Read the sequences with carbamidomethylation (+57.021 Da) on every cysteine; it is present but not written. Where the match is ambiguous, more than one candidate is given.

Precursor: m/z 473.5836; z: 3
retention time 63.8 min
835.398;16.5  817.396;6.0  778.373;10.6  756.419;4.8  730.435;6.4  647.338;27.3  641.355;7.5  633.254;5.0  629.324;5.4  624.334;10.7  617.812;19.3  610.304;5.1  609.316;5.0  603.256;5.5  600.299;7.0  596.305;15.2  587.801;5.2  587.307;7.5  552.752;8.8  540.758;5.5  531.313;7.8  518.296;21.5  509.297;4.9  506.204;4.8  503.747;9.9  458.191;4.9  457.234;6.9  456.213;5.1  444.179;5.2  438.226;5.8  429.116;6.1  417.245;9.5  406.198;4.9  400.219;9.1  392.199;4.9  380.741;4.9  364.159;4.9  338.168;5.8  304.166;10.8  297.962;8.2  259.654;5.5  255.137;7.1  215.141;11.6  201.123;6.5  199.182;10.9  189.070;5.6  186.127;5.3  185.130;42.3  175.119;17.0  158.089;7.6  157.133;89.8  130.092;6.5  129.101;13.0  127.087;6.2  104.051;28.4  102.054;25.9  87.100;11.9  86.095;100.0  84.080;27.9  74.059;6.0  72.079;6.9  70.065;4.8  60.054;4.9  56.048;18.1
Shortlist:
- AIIDK[+43.0058]GMETLER, probability 0.80
- [+43.0058]-AIIDKGMETLER, probability 0.10
From protein: Phosphoesterase (hflC, I3R2N0)
Protein's organism: Haloferax mediterranei
Ions assigned under the best match: [(86.095, "immonium L/I"), (157.133, "a2"), (185.130, "b2"), (104.051, "immonium M"), (647.338, "y5"), (102.054, "immonium E"), (518.296, "y4"), (617.812, "y10++"), (175.119, "y1"), (835.398, "y7"), (87.100, "immonium L/I M+1"), (215.141, "internal TL"), (304.166, "y2"), (624.334, "b6-NH3"), (778.373, "y6"), (503.747, "y8++"), (417.245, "y3"), (400.219, "y3-NH3"), (552.752, "y9-NH3++"), (641.355, "b6"), (817.396, "y7-H2O"), (189.070, "internal GM"), (259.654, "y4++"), (629.324, "y5-H2O")]

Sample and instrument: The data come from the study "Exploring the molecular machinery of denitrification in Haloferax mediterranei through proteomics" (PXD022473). This sample is of Haloferax mediterranei ATCC 33500 origin. Proteolysis was carried out with trypsin. Fragment ions were generated by CID.